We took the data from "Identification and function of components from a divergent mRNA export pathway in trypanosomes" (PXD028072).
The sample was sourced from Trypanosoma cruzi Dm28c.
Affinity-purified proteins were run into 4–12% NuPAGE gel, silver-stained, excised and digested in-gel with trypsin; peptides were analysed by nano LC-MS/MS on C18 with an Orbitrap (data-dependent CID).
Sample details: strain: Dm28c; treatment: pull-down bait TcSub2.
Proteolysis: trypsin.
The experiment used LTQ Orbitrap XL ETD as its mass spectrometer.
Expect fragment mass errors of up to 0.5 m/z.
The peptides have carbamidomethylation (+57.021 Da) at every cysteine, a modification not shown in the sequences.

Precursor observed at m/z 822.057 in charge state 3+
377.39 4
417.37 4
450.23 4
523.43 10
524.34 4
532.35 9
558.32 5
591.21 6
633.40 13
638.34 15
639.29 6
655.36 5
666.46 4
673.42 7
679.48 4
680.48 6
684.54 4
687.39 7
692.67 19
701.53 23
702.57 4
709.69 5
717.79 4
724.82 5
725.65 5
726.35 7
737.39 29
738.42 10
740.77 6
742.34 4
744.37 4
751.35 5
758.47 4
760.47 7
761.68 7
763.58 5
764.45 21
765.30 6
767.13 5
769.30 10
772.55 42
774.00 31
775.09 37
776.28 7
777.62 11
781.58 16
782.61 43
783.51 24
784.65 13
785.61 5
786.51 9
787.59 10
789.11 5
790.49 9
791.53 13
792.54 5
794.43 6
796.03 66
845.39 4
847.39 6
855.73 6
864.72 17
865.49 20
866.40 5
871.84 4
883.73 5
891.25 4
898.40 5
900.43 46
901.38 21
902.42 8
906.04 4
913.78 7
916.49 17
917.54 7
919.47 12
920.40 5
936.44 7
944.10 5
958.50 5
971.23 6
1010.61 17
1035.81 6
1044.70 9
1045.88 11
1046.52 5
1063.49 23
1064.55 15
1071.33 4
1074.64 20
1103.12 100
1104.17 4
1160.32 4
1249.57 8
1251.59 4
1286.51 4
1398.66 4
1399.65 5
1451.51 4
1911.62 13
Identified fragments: {"y8+": 900.43, "b13++": 782.61, "y13++": 775.09, "b13-H2O++": 774.00, "y7+": 737.39, "b12++ or b6+": 701.53, "y9+": 1063.49, "y8+ iso1": 901.38, "b12-H2O++ or b12-NH3++": 692.67, "b14++": 864.72, "b8+": 916.49, "y6+": 638.34, "y9+ iso1": 1064.55, "y7+ iso1": 738.42, "y5+": 523.43, "y9++": 532.35, "y18++": 1044.70, "y10+": 1249.57, "y12++": 726.35, "b8+ iso1": 917.54, "a6+": 673.42, "y6+ iso1": 639.29, "y9-NH3+": 1046.52, "b8-H2O+": 898.40, "y5+ iso1": 524.34}
Proposed peptide: YGRPQVNTPSDWYYVDYGGVK
Confidence: firm
Modifications: none
Calculated mass: 2463.1495 Da
Matched intensity: 37%
Bonds covered: 9 of 20
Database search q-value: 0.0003
Taxon: Trypanosoma cruzi
Measured neutral mass: 2463.149 Da
Residues the ladder does not order: Y1-R3, P4-T8, S10-D11, Y17-K21